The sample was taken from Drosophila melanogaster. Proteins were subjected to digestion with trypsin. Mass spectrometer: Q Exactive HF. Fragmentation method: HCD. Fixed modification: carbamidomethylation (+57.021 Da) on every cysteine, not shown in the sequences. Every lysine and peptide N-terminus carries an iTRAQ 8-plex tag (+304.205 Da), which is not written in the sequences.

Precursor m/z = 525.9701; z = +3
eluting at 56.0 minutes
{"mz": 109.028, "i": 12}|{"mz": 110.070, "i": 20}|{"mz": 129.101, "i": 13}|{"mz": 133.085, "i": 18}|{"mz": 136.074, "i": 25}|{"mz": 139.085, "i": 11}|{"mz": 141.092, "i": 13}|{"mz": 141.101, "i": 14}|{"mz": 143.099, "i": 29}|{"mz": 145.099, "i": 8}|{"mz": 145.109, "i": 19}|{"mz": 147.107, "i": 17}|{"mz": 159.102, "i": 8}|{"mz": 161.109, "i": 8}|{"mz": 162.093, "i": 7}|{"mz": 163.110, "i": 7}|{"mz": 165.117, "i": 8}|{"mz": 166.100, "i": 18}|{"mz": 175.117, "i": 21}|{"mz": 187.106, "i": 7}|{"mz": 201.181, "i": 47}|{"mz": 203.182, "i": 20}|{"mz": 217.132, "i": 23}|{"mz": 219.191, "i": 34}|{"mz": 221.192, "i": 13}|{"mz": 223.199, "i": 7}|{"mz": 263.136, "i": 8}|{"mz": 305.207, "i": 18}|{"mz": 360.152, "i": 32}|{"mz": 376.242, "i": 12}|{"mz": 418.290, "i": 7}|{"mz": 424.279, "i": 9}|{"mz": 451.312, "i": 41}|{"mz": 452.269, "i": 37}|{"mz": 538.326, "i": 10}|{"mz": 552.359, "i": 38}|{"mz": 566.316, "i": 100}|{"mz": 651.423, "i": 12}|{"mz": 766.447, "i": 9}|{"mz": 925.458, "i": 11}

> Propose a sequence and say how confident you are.
FNPFDVTK
Match confidence: very high, 99%

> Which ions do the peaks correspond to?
{"305.207": "cleaved tag", "360.152": "int. PFD", "424.279": "a1", "451.312": "y1", "452.269": "b1", "538.326": "a2", "552.359": "y2", "566.316": "b2", "651.423": "y3", "766.447": "y4", "925.458": "b5"}